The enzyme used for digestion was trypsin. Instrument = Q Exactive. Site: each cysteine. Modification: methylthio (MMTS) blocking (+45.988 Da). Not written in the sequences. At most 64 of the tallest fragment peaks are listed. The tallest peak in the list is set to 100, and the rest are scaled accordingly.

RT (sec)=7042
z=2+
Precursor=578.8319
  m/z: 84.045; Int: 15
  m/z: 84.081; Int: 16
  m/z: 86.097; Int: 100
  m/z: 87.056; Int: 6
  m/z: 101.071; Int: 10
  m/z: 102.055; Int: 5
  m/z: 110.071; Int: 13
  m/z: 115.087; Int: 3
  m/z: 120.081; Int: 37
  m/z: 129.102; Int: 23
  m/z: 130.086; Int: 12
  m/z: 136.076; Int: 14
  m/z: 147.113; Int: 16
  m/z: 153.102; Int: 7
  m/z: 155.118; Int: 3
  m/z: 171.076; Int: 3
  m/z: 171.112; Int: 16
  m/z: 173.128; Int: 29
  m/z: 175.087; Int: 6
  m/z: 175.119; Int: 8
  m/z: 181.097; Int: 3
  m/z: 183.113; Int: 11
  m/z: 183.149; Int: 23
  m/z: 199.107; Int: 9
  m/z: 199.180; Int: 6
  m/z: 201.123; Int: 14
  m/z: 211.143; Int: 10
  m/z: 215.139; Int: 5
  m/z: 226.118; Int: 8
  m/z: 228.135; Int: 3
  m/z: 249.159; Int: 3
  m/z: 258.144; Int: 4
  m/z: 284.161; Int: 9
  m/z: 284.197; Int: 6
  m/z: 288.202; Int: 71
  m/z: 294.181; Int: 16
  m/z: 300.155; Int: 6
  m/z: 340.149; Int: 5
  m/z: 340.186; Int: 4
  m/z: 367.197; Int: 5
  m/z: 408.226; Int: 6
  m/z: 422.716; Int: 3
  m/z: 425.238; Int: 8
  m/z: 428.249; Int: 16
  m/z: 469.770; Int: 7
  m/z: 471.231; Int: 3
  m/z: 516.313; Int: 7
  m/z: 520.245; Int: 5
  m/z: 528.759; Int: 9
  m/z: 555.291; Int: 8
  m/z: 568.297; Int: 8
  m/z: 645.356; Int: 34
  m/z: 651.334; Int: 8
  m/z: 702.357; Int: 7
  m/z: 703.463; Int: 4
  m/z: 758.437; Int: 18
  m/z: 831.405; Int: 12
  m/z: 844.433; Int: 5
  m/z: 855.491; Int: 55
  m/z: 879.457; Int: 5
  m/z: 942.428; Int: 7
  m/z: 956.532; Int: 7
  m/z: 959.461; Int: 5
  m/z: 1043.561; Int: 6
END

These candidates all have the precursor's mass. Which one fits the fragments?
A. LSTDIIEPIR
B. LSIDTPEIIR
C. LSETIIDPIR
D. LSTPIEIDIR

D; LSTPIEIDIR.

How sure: 0.99
Fragment matches:
y1: 175.12
y2: 288.20
y4: 516.31
y5: 645.36
y6: 758.44
y7: 855.49
y7²⁺: 428.25
y8: 956.53
y9: 1043.56
b2: 201.12
y8-H2O²⁺: 469.77
b2-H2O: 183.11
b3-H2O: 284.16
a2: 173.13
internal-TP-CO: 171.11
internal-TP-H2O: 181.10
internal-PI-CO: 183.15
internal-TP: 199.11
internal-PI: 211.14
internal-PIE: 340.19
internal-PIEID: 568.30
imm E-H2O: 84.05
imm L/I: 86.10
imm E: 102.06